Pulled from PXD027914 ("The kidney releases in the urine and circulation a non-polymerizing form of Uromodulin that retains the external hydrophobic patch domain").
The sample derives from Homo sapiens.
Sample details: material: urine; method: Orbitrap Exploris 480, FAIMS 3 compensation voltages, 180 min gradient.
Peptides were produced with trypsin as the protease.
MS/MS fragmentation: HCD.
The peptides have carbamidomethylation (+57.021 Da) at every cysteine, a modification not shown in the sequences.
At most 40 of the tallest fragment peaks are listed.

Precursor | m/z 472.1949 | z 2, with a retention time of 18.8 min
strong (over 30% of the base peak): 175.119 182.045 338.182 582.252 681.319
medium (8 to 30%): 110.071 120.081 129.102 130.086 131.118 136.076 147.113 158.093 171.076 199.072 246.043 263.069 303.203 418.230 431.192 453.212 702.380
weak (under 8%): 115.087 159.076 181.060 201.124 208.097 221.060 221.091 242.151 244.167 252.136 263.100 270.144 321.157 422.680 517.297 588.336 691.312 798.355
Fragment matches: 338.182 -> y2 | 681.319 -> y5 | 175.119 -> y1 | 582.252 -> y4 | 263.069 -> b2 | 199.072 -> b2-CH4SO | 136.076 -> imm. Y | 453.212 -> y3 | 158.093 -> y1-NH3 | 321.157 -> y2-NH3
Candidates, best first:
- DM[Oxidation]VEDYR (secure, 99%)
Formula: C38H58N10O16S
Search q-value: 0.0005
Source protein: Keratin, type II cytoskeletal 1 (KRT1, P04264)
Residues: 261-267
Observed mass: 942.375 Da
Order not fixed by the main ion series: D1-M2